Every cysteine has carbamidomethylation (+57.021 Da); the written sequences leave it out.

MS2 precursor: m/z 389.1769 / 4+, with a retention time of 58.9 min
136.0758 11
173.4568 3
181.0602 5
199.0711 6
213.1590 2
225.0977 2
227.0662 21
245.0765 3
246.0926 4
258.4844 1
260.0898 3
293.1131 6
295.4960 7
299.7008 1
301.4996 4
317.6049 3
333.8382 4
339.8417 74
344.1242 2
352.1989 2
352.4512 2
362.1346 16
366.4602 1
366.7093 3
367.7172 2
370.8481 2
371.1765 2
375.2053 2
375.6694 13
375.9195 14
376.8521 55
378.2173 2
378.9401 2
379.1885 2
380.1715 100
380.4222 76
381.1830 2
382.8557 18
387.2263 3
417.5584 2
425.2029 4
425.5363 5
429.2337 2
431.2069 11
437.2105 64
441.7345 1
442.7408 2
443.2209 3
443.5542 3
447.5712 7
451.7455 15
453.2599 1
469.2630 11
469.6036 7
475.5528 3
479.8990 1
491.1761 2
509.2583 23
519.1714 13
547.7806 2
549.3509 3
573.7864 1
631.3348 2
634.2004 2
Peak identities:
mz,ion
549.3509,y4
387.2263,y6^2
258.4844,y6^3
451.7455,y7^2
301.4996,y7^3
509.2583,y8^2
339.8417,y8^3
382.8557,y9^3
437.2105,y10^3
475.5528,y11^3
245.0765,b2
378.2173,y6-H2O^2
442.7408,y7-H2O^2
227.0662,b2-H2O
519.1714,b4-H2O
634.2004,b5-H2O
136.0758,Imm-Y
Assignment: EDYEDESHVFRK [99%]
Modifications: none; Formula: C67H96N18O25; Intensity explained: 39%; Backbone bonds with an ion: 7 of 11; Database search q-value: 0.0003; Organism: Mus musculus; Observed mass: 1552.678 Da; Stretches of unproven order: S7-H8, V9-K12

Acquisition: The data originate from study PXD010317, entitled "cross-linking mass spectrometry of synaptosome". Sample source (organism): Mus musculus. Sample details: run type: fraction series; strain: C57BL/6; material: hippocampus; extract: synaptosome fraction; treatment: DSSO cross-linking; fraction: SCX fraction 19. Enzyme used for proteolysis: trypsin. Mass spectrometer: LTQ Orbitrap Elite. Fragmentation method: CID.